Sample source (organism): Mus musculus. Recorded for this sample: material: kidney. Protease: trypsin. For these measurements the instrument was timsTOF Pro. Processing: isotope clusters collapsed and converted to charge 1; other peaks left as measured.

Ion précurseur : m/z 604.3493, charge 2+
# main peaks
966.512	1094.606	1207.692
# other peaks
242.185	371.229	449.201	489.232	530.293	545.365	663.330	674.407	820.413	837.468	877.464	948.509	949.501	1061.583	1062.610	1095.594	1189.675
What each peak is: y4 545.365 | y5 +E 674.407 | y6 +Y 837.468 | y7 +E 966.512 | y8 +K 1094.606 | b2 +LK 242.185 | b3 +E 371.229 | b5 +YE 663.330 | b6 +K[+86.0368] 877.464 | b7 +A 948.509 | b8 +L 1061.583 | precursor 1207.692
What it could be:
#1 LKEYEK[+86.0368]ALK (probable, 90%)
Theoretical neutral mass: 1206.6860 Da
Precursor mass error: -1.6 ppm
Explained intensity: 93%
Backbone bonds with an ion: 8 of 8
Protein match: Mitochondrial fission 1 protein (Fis1, Q9CQ92)
Organism: Mus musculus
Measured neutral mass: 1206.684 Da
Stretches of unproven order: none